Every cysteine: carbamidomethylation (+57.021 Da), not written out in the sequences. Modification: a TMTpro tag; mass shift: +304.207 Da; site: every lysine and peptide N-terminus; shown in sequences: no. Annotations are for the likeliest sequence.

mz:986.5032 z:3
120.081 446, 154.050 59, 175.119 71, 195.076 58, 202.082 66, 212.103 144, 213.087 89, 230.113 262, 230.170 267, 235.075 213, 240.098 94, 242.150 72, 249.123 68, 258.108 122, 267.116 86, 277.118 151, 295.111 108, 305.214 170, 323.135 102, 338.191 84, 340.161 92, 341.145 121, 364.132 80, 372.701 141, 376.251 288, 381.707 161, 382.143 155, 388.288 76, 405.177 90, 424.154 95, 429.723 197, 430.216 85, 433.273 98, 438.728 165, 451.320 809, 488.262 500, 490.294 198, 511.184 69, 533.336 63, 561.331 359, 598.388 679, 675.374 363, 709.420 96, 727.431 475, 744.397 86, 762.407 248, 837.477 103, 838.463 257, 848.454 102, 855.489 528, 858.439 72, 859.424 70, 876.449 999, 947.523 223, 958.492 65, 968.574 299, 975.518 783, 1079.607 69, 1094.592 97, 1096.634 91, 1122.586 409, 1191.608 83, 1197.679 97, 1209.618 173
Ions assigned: 120.081 = Imm-F | 202.082 = int(NS) | 212.103 = int(QT-H2O) | 230.113 = int(QT) | 235.075 = int(SM[Oxidation]) | 240.098 = int(EQ-H2O) | 242.150 = int(QI) | 249.123 = int(FE-CO) | 258.108 = int(EQ) | 267.116 = int(M[Oxidation]F-CO) | 277.118 = int(FE) | 295.111 = int(M[Oxidation]F) | 305.214 = cleaved tag | 364.132 = int(FSM[Oxidation]-H2O) | 376.251 = b1 | 382.143 = int(FSM[Oxidation]) | 405.177 = int(FEQ) | 424.154 = int(M[Oxidation]FE) | 433.273 = b2 | 451.320 = y1 | 490.294 = b3 | 511.184 = int(SM[Oxidation]FE) | 533.336 = a4 | 561.331 = b4 | 598.388 = y2 | 675.374 = b5 | 709.420 = y3-H2O | 727.431 = y3 | 744.397 = b6-H2O | 762.407 = b6 | 837.477 = y4-H2O | 838.463 = y4-NH3 | 848.454 = a7 | 855.489 = y4 | 858.439 = b7-H2O | 859.424 = b7-NH3 | 876.449 = b7 | 947.523 = a8 | 958.492 = b8-NH3 | 968.574 = y5 | 975.518 = b8 | 1079.607 = y6-NH3 | 1094.592 = a9 | 1096.634 = y6 | 1122.586 = b9 | 1191.608 = b10-H2O | 1197.679 = y7 | 1209.618 = b10
Hits:
* AGGANSNVFSM[Oxidation]FEQTQIQEFK - 0.99
Error: -0.3 ppm
Matched intensity: 83%
Bonds covered: 17 of 20
Protein: Myosin regulatory light chain 2, ventricular/cardiac muscle isoform (MYL2, P10916)
Protein positions: 10-30
Species: Homo sapiens
Measured neutral mass: 2956.488 Da

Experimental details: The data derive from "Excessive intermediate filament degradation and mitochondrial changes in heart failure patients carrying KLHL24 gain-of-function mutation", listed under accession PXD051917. Sample species: Homo sapiens. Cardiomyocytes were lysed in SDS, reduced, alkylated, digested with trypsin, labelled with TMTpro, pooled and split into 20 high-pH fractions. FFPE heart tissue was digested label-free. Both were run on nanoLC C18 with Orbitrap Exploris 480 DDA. The protease here was trypsin. Mass spectrometer Orbitrap Exploris 480, fragmentation HCD.